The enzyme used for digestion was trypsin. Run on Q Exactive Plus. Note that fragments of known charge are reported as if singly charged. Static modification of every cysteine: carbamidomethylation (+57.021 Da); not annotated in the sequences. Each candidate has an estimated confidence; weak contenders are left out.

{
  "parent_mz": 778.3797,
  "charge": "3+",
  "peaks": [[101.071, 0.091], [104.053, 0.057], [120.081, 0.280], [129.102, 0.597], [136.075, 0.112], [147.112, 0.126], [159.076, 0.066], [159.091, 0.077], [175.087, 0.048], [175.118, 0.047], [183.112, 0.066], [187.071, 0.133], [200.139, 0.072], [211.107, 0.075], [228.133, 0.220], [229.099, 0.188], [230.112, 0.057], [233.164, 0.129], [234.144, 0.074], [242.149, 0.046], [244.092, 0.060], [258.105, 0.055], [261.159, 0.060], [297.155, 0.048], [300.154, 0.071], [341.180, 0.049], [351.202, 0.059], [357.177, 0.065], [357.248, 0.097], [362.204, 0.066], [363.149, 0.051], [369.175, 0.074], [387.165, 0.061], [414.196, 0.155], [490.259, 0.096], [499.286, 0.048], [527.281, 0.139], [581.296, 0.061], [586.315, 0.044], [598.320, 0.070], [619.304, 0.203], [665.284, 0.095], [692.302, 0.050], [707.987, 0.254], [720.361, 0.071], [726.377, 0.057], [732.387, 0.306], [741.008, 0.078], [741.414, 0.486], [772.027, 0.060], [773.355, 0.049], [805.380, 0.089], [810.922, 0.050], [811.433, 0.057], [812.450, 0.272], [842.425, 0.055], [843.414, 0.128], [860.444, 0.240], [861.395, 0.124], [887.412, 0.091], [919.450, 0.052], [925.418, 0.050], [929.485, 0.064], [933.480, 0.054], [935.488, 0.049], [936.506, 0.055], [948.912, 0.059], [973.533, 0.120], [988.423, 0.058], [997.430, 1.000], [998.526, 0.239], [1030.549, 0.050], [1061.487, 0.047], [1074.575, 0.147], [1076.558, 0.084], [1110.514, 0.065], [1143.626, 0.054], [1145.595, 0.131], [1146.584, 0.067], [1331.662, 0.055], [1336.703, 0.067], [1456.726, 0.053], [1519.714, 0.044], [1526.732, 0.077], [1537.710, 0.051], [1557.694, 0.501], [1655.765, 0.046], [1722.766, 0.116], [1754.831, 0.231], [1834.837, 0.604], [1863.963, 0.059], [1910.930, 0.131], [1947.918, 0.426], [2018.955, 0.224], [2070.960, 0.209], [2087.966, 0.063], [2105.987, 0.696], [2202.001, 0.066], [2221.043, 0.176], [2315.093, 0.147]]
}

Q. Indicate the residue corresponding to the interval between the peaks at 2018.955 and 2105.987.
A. Taking the difference yields 87.032, in agreement with serine (S), residue mass 87.032.

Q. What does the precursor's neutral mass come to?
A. 2332.117 Da, i.e. (m/z − 1.00728) × 3.

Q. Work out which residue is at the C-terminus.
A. Lysine [K].

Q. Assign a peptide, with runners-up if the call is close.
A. LNSAIIYDRDFSYNYFGFK
Assignment confidence: 0.99

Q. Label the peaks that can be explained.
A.
120.08  imm(F)
129.10  y1-H2O
136.08  imm(Y)
147.11  y1
200.14  a2
211.11  b2-NH3
228.13  b2
297.16  b3-H2O
351.20  y3
369.18  b4-NH3
499.29  b5
581.30  b10++
1110.51  y18++
1655.77  b14-NH3
1834.84  y14
1947.92  y15
2018.96  y16
2087.97  y17-H2O
2105.99  y17
2202.00  y18-H2O

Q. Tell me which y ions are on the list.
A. y1, y3, y14, y15, y16, y17 and y18.